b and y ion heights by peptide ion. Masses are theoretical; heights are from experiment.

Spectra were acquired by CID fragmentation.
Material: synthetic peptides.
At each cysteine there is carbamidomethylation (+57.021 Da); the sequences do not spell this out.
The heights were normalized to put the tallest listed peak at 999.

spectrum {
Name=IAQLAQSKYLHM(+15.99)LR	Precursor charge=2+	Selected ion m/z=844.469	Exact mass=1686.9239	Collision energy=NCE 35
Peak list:
313.187 Th, 300 = b3
426.271 Th, 200 = b4
435.238 Th, 400 = y3
497.308 Th, 300 = b5
502.282 Th, 100 = b9++
572.297 Th, 799 = y4
596.319 Th, 100 = y9++
625.367 Th, 200 = b6
627.354 Th, 200 = b11++
631.837 Th, 200 = y10++
685.381 Th, 699 = y5
688.379 Th, 400 = y11++
712.399 Th, 599 = b7
752.409 Th, 599 = y12++
757.413 Th, 300 = b13++
787.927 Th, 599 = y13++
976.540 Th, 500 = y7
1003.557 Th, 400 = b9
1063.572 Th, 999 = y8
1116.641 Th, 599 = b10
1191.630 Th, 899 = y9
1253.700 Th, 500 = b11
1262.667 Th, 599 = y10
1375.751 Th, 100 = y11
1400.735 Th, 100 = b12
1513.820 Th, 200 = b13
}

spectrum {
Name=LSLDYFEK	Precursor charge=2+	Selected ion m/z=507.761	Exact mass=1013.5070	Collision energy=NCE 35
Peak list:
201.123 Th, 220 = b2
276.155 Th, 20 = y2
407.703 Th, 90 = y6++
423.224 Th, 50 = y3
429.234 Th, 70 = b4
451.219 Th, 10 = y7++
586.287 Th, 110 = y4
701.314 Th, 320 = y5
739.366 Th, 10 = b6
814.398 Th, 999 = y6
868.409 Th, 30 = b7
901.430 Th, 310 = y7
}

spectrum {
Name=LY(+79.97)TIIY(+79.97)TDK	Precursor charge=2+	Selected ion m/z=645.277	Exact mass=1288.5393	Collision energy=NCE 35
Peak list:
262.140 Th, 50 = y2
357.121 Th, 230 = b2
360.154 Th, 20 = y5++
363.187 Th, 110 = y3
416.696 Th, 40 = y6++
458.169 Th, 170 = b3
467.220 Th, 20 = y7++
571.253 Th, 200 = b4
588.735 Th, 70 = y8++
606.217 Th, 999 = y4
684.337 Th, 90 = b5
719.301 Th, 250 = y5
832.385 Th, 140 = y6
927.366 Th, 50 = b6
933.433 Th, 330 = y7
1028.414 Th, 40 = b7
1143.441 Th, 80 = b8
1176.463 Th, 40 = y8
}

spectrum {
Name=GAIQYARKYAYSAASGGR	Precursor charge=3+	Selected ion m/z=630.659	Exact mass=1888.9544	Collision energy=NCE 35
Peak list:
242.150 Th, 150 = b3
259.638 Th, 20 = y6++
289.162 Th, 40 = y3
370.208 Th, 40 = b4
376.194 Th, 210 = y4
380.709 Th, 20 = b7++
420.204 Th, 20 = y9++
444.756 Th, 20 = b8++
447.231 Th, 480 = y5
501.736 Th, 30 = y10++
518.268 Th, 589 = y6
526.288 Th, 260 = b9++
533.272 Th, 70 = b5
561.806 Th, 300 = b10++
565.783 Th, 40 = y11++
604.309 Th, 70 = b6
605.300 Th, 779 = y7
643.834 Th, 130 = y12++
679.352 Th, 230 = y13++
686.854 Th, 100 = b12++
722.373 Th, 150 = b13++
757.891 Th, 110 = b14++
760.410 Th, 579 = b7
768.363 Th, 669 = y8
801.407 Th, 60 = b15++
824.913 Th, 999 = y15++
839.401 Th, 440 = y9
858.429 Th, 30 = b17++
881.455 Th, 200 = y16++
888.505 Th, 190 = b8
916.974 Th, 70 = y17++
1002.464 Th, 110 = y10
1051.568 Th, 20 = b9
1122.605 Th, 30 = b10
1130.559 Th, 20 = y11
}